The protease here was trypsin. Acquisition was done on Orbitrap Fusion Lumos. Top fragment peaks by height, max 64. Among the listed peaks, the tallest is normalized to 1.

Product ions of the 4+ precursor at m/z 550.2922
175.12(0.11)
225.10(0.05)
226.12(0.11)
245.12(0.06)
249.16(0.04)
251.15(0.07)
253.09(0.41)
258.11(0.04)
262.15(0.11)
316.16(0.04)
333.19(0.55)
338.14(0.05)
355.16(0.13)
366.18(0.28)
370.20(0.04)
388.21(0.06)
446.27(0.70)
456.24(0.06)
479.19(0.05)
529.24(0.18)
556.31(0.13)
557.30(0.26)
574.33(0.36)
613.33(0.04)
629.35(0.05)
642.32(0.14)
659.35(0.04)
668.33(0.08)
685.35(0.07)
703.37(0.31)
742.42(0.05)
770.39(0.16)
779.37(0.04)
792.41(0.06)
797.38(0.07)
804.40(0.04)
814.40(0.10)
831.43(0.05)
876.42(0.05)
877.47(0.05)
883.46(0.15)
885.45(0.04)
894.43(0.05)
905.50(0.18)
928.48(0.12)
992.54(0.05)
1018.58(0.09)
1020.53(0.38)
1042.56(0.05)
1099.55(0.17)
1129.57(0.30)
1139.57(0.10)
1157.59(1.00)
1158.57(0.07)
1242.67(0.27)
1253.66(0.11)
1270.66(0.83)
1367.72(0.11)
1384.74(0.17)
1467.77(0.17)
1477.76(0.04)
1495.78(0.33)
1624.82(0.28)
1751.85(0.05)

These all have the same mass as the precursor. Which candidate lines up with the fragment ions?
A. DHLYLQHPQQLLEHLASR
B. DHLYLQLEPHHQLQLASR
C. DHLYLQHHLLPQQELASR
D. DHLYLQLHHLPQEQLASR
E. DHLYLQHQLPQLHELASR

The peptide is DHLYLQLHHLPQEQLASR (D). Counting the matched b and y ions gives 10 for A, 13 for B, 17 for C, 21 for D and 10 for E.

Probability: 99%
Peak assignments: 1157.59 = b9; 1270.66 = b10; 446.27 = y4; 333.19 = y3; 253.09 = b2; 1020.53 = b8; 574.33 = y5; 1495.78 = b12; 703.37 = y6; 1624.82 = b13; 366.18 = b3; 1242.67 = a10; 557.30 = y14³⁺; 529.24 = b4; 770.39 = b6; 883.46 = b7; 642.32 = b5; 355.16 = PQE internal; 928.48 = y8; 226.12 = PQ internal; 1367.72 = b11; 262.15 = y2; 175.12 = y1; 814.40 = y7-NH3; 1139.57 = b9-H2O; 251.15 = HL internal; 245.12 = y2-NH3; 388.21 = LHH internal; 992.54 = a8; 831.43 = y7; 225.10 = a2; 804.40 = b13-NH3²⁺; 1477.76 = b12-H2O; 316.16 = y3-NH3; 258.11 = QE internal